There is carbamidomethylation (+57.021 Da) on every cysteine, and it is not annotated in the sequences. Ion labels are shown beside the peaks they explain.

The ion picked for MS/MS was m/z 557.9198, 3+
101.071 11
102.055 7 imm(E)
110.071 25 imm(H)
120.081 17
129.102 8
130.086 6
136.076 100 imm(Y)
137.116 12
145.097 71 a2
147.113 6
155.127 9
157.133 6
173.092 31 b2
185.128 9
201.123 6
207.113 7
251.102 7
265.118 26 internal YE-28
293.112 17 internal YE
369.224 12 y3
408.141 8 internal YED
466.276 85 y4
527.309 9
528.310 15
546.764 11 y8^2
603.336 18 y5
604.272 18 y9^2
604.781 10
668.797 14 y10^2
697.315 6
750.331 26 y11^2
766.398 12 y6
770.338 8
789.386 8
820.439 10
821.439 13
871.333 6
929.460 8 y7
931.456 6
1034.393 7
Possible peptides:
- TAYEDYYYHPPPR (0.99)
Modifications: none | Molecular formula: C79H102N18O23 | Calculated monoisotopic mass: 1670.7365 Da | Precursor error: +0.6 ppm | Intensity explained: 71% | Bonds covered: 9 of 12 | Taxon: Homo sapiens | Observed mass: 1670.738 Da

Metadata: Source species: Homo sapiens. MS/MS fragmentation: HCD.